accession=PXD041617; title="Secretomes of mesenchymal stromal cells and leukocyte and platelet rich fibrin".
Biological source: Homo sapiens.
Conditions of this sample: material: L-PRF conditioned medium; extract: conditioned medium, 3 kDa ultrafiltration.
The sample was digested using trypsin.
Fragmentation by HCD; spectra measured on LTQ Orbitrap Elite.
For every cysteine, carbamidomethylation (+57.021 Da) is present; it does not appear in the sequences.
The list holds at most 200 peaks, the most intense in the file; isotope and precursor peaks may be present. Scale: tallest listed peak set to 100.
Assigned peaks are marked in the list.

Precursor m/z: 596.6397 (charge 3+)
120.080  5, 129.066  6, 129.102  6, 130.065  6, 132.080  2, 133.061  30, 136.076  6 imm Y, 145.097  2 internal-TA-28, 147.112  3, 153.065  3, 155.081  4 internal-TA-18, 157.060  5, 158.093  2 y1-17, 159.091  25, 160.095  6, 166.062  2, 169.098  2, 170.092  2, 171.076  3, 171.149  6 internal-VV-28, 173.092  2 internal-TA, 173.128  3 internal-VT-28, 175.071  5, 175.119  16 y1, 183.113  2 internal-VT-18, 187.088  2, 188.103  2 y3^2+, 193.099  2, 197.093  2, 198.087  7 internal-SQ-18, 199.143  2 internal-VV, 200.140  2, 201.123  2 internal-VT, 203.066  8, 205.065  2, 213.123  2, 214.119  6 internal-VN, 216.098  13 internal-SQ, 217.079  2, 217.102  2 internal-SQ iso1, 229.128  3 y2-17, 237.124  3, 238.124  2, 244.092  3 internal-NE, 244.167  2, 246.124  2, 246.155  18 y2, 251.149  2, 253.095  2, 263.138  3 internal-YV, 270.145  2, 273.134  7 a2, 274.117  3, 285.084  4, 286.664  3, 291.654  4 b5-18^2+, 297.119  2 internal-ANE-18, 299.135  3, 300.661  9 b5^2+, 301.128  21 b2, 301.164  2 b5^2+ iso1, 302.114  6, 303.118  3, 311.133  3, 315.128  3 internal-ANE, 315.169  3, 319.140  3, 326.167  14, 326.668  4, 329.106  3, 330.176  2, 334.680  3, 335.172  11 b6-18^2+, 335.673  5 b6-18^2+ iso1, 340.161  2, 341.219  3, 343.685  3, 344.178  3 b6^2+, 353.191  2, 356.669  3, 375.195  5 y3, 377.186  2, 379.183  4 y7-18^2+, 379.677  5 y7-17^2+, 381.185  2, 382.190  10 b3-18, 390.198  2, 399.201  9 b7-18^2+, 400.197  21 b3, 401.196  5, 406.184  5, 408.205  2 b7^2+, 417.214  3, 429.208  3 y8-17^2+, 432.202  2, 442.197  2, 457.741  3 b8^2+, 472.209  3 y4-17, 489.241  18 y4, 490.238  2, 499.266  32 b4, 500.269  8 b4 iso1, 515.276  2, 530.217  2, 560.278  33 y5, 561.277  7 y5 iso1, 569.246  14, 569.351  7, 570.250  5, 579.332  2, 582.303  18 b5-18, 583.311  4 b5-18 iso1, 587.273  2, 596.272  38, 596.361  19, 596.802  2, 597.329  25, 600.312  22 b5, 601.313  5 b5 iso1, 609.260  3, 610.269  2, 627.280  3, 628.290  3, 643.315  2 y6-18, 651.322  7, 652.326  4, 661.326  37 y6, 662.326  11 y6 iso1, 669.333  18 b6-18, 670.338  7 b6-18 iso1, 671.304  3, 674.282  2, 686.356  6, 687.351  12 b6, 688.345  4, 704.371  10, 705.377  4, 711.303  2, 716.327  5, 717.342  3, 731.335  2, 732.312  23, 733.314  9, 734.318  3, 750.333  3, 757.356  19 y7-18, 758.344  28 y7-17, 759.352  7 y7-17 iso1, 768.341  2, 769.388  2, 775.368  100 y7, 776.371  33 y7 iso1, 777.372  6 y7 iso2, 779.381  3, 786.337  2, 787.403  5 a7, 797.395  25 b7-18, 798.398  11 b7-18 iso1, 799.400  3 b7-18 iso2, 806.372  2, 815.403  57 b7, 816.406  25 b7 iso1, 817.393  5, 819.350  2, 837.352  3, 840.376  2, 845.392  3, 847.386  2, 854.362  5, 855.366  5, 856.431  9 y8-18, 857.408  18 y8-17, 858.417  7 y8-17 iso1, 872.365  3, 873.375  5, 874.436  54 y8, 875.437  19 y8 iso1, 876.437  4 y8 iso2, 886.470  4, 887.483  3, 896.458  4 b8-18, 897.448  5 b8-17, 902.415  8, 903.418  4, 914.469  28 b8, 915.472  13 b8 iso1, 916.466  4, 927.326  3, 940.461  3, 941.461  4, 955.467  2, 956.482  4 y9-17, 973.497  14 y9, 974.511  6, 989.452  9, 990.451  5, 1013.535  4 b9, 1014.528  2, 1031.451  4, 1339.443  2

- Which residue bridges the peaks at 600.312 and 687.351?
  Delta = 87.039; match: serine (S) (residue mass 87.032).

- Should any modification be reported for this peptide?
  None to report.

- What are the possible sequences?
  HYVVTSQVVNTANEAR
Est. probability: 0.99
Other candidates: none in contention

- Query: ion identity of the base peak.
  Peak m/z 775.368 -> y7: the last 7 residues (NTANEAR), charge 1+.

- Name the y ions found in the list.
  y1, y2, y3, y4, y5, y6, y7, y8 and y9.

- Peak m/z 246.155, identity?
  The peak at m/z 246.155 is y2: the last 2 residues (AR), charge 1+.